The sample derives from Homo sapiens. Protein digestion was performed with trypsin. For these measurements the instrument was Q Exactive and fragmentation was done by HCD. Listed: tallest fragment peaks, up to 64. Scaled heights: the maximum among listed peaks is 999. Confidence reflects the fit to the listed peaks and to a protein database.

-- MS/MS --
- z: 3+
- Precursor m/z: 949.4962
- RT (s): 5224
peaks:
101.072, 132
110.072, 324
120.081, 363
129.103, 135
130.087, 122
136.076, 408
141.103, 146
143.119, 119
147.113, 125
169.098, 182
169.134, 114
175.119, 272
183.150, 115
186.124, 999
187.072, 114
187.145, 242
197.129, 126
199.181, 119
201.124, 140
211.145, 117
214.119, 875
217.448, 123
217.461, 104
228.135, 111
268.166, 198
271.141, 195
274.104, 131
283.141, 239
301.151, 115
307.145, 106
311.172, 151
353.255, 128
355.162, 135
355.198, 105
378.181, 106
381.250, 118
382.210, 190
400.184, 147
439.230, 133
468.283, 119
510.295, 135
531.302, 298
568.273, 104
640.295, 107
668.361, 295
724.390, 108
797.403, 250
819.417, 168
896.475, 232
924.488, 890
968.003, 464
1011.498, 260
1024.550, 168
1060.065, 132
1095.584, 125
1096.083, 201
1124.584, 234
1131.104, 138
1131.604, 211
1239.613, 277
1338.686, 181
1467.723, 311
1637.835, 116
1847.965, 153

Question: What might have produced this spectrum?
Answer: NVGESVAAALSPLGIEVDIDVEHGGK(gg)R
Est. probability: 99%

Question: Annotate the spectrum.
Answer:
110.072 → imm. H
175.119 → y1
183.150 → internal PL-28
186.124 → a2
187.072 → internal GE
201.124 → internal LS
211.145 → internal PL
214.119 → b2
268.166 → internal PLG
271.141 → b3
274.104 → internal GES
355.198 → internal SPLG
381.250 → internal PLGI
400.184 → b4
510.295 → internal PLGIE
531.302 → y4
568.273 → b6-18
640.295 → b7-17
668.361 → y5
797.403 → y6
819.417 → y14^2
896.475 → y7
924.488 → y16^2
968.003 → y17^2
1011.498 → y8
1024.550 → y18^2
1060.065 → y19^2
1095.584 → y20^2
1096.083 → y20^2 13C
1124.584 → y9
1131.104 → y21^2
1131.604 → y21^2 13C
1239.613 → y10
1338.686 → y11
1467.723 → y12
1637.835 → y14
1847.965 → y16

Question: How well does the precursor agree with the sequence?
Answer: Theory gives m/z 949.4929; the error is then +3.4 ppm.